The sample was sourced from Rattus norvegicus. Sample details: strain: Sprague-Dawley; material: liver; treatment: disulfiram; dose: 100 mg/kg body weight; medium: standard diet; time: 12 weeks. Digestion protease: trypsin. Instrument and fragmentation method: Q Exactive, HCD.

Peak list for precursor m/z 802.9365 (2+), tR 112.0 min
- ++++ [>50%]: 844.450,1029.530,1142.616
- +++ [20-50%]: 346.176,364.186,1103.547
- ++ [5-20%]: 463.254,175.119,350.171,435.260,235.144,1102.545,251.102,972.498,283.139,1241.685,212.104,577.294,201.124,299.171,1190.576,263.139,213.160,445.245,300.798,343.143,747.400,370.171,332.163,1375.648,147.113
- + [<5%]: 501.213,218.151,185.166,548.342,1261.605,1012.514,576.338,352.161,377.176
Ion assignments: 175.119 is y1 +R | 377.176 is y3 +SD | 577.294 is y5 +SL | 747.400 is y7 +GL | 844.450 is y8 +P | 1029.530 is y10 +GQ | 1142.616 is y11 +L | 1241.685 is y12 +V | 201.124 is b2 +LS | 364.186 is b3 +Y | 463.254 is b4 +V | 576.338 is b5 +L | 1012.514 is y10-NH3 | 346.176 is b3-H2O | 445.245 is b4-H2O | 435.260 is a4 | 548.342 is a5 | 185.166 is int(VL-CO) | 213.160 is int(VL) | 235.144 is int(YV-CO) | 251.102 is int(SY) | 263.139 is int(YV) | 283.139 is int(GQP) | 299.171 is int(LGQ) | 332.163 is int(SYV-H2O) | 350.171 is int(SYV)
Peptide candidates: {"LSYVLGQPGLSLSDR": "99%"}
Calculated monoisotopic mass: 1603.8570 Da | Precursor mass error: +0.9 ppm | Intensity explained: 83% | Bond coverage: 9 of 14 | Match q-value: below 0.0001 | Residues whose order the peaks leave open: L1-S2, G6-Q7, G9-L10, S11-L12, S13-D14